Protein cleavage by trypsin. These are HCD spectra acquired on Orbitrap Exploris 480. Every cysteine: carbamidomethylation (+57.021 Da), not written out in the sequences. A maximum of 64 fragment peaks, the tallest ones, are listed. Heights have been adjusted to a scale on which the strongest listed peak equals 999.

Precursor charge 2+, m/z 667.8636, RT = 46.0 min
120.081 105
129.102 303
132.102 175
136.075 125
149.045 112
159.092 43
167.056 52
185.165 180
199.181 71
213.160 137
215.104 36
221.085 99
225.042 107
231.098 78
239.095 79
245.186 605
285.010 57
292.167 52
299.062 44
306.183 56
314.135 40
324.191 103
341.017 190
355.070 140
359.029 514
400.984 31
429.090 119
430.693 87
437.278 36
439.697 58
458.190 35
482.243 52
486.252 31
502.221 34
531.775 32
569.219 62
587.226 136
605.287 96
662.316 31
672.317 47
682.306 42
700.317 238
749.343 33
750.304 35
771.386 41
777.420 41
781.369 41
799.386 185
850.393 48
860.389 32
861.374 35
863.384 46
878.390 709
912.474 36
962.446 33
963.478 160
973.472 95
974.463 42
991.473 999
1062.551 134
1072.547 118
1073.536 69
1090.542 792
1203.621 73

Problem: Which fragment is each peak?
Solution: 132.102: y(1) | 245.186: y(2) | 292.167: b(2) | 605.287: b(5) | 662.316: b(6) | 749.343: b(7) | 878.390: b(8) | 439.697: b(8)^2 | 991.473: b(9) | 1090.542: b(10) | 1203.621: b(11) | 860.389: b(8)-H2O | 861.374: b(8)-NH3 | 430.693: b(8)-H2O^2 | 973.472: b(9)-H2O | 974.463: b(9)-NH3 | 1072.547: b(10)-H2O | 850.393: a(8) | 963.478: a(9) | 1062.551: a(10) | 185.165: int. IV-CO | 213.160: int. IV | 314.135: int. PTD | 458.190: int. PTDGS | 136.075: Y immonium

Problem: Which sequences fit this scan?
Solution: {"KYPTDGSEIVLL": "near certain"}

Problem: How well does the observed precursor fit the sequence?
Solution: The theoretical value, m/z 667.8637, yields a relative error of -0.2 ppm.

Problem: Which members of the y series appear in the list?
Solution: y1 and y2.

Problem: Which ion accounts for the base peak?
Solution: The signal at m/z 991.473 corresponds to b(9), namely the first 9 residues (KYPTDGSEI), charge 1+.